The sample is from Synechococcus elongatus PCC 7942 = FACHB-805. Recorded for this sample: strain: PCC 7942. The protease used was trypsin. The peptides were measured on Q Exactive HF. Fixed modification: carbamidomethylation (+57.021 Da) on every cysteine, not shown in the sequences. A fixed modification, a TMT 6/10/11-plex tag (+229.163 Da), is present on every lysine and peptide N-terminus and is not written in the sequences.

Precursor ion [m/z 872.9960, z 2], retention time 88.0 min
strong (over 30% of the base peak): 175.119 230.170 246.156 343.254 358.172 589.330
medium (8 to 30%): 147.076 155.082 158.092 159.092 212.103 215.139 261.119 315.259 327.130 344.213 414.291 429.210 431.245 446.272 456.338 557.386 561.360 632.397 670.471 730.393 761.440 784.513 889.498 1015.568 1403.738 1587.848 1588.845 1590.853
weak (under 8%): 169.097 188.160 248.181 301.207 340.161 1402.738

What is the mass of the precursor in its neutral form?
Evaluating 2 × (m/z − 1.00728) gives 1743.977 Da.

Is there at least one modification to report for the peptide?
No, nothing to report.

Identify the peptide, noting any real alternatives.
LLTLNWADTLEAR 99%

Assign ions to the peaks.
  158.092 y1-NH3
  159.092 imm. W
  175.119 y1
  215.139 int. LT
  230.170 intact tag
  246.156 y2
  315.259 a1
  343.254 b1
  358.172 y3-NH3
  456.338 b2
  557.386 b3
  589.330 y5
  670.471 b4
  784.513 b5
  1402.738 y12
  1403.738 y12 13C

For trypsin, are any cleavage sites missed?
None were missed.

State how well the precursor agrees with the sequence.
m/z calculated: 872.9934. Resulting error: +3.0 ppm.